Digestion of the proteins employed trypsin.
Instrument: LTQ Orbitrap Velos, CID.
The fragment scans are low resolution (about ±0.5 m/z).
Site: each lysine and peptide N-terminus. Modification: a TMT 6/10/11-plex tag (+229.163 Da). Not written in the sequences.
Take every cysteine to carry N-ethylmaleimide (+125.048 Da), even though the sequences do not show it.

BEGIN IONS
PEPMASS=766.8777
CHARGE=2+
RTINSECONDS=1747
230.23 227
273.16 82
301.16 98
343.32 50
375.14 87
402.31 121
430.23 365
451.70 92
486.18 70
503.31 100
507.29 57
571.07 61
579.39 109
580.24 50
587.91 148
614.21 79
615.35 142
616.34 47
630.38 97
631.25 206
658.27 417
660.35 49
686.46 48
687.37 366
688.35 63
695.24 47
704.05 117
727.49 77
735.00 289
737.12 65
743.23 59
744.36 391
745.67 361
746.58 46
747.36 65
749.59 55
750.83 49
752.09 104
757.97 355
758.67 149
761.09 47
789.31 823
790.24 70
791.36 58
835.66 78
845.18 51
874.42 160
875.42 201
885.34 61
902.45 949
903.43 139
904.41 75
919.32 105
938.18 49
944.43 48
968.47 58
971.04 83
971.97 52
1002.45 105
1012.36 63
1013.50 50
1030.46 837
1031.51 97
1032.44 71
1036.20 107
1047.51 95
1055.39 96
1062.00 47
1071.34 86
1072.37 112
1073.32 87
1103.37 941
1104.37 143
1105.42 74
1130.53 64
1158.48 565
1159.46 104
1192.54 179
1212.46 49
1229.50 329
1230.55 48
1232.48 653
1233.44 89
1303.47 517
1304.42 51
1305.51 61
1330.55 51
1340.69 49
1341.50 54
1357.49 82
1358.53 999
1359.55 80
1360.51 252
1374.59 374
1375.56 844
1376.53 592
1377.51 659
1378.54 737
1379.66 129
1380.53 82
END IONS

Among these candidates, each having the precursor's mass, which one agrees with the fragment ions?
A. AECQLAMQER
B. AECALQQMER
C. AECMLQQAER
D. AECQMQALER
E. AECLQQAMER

Select C (AECMLQQAER). The number of matched b and y ions is 10 for A, 10 for B, 17 for C, 10 for D and 9 for E.

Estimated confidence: 99%
Fragment assignments:
- 1358.53: b9
- 902.45: b5
- 1103.37: y8
- 1030.46: b6
- 789.31: b4
- 1232.48: y9
- 1158.48: b7
- 658.27: b3
- 744.36: y6
- 430.23: b2
- 757.97: p-H2O(2+)
- 1229.50: b8
- 631.25: y5
- 875.42: y7
- 874.42: a5
- 1104.37: y8 isotope
- 903.43: b5 isotope
- 402.31: a2
- 1002.45: a6
- 1159.46: b7 isotope
- 503.31: y4
- 301.16: b1
- 630.38: a3
- 1031.51: b6 isotope
- 1233.44: y9 isotope
- 375.14: y3
- 273.16: a1
- 1359.55: b9 isotope
- 614.21: y5-NH3
- 486.18: y4-NH3
- 790.24: b4 isotope
- 1130.53: a7
- 1012.36: b6-H2O
- 1341.50: b9-NH3
- 1330.55: a9
- 1340.69: b9-H2O
- 1212.46: b8-NH3
- 1230.55: b8 isotope